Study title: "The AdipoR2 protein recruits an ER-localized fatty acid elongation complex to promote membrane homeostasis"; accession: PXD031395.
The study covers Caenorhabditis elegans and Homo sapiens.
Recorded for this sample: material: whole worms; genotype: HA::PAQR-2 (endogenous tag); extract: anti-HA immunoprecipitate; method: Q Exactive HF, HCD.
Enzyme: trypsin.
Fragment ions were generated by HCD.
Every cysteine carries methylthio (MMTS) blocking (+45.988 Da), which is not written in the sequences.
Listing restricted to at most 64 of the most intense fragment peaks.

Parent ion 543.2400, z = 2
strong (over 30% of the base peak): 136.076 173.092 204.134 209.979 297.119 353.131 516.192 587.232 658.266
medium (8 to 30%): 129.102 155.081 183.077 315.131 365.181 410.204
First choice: EANLAAYCGK [99%]
Modifications: only the fixed ones
Theoretical neutral mass: 1084.4682 Da
Cleavages seen: 6 of 9
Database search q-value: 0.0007
From protein: Dihydrolipoyl dehydrogenase, mitochondrial (dld-1, O17953)
Organism: Caenorhabditis elegans
Fragment ions:
- 297.12: b3-H2O
- 353.13: y3
- 658.27: y6
- 587.23: y5
- 136.08: immonium Y
- 204.13: y2
- 173.09: a2
- 516.19: y4
- 129.10: y1-H2O
- 183.08: b2-H2O
- 315.13: b3
- 410.20: b4-H2O